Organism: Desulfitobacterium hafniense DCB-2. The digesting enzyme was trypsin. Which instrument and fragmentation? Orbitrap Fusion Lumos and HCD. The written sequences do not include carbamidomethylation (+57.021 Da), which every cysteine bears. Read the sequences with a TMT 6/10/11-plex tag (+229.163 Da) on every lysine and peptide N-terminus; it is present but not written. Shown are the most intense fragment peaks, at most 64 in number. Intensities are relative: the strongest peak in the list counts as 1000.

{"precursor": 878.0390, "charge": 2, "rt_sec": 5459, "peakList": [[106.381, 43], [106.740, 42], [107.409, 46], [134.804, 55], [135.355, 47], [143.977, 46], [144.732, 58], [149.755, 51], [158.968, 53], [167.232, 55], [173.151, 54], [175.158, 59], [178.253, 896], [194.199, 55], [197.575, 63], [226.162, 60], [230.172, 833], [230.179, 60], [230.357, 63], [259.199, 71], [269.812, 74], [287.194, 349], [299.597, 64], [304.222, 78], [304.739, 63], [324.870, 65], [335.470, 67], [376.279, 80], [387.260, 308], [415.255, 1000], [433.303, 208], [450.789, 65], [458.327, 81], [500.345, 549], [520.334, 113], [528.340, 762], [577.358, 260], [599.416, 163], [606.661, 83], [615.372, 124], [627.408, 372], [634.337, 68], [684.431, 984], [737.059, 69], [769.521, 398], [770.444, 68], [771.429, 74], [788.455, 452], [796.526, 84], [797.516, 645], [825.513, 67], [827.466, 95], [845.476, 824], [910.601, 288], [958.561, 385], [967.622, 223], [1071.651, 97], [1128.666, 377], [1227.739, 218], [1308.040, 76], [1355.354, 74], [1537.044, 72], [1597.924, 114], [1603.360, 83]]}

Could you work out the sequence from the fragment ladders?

The precursor ion (m/z 878.0390, charge 2+) has a neutral mass of 1754.063 Da.

y ladder from the C-terminus, baseline water + proton = 19.018:
y1 376.279: +357.261 = K(+229.16)
y2 433.303: +57.024 = G
y3 520.334: +87.031 = S
y4 577.358: +57.024 = G
y6 788.455: +211.097 = a gap, perhaps N + P
y7 845.476: +57.021 = G
y8 958.561: +113.085 = L/I
y9 1071.651: +113.090 = L/I
y10 1128.666: +57.015 = G
y11 1227.739: +99.073 = V
MH+ minus the last y ion: 527.33 = a gap that this step does not resolve

The b-ion series, read from the N-terminus, with a start of 1.007 (one proton):
b1 287.194: +286.187 = G with the terminal +229.16
b2 415.255: +128.061 = Q
b3 528.340: +113.085 = L/I
b4 627.408: +99.068 = V
b5 684.431: +57.023 = G
b6 797.516: +113.085 = L/I
b7 910.601: +113.085 = L/I
b8 967.622: +57.021 = G

What the steps support is GQLVGLLG(211.097 Da)GSGK; they leave the rest open. Read L as L or I.

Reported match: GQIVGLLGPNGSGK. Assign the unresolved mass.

The gap of 211.097 is PN, calculated 211.096.
Whole peptide: calculated 1754.046 Da, measured 1754.063.

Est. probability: 0.99
Annotation:
376.279: y1
433.303: y2
520.334: y3
577.358: y4
788.455: y6
845.476: y7
958.561: y8
1071.651: y9
1128.666: y10
1227.739: y11
287.194: b1
415.255: b2
528.340: b3
627.408: b4
684.431: b5
797.516: b6
910.601: b7
967.622: b8
770.444: y6-H2O
771.429: y6-NH3
827.466: y7-H2O
259.199: a1
387.260: a2
500.345: a3
599.416: a4
769.521: a6
230.172: tag ion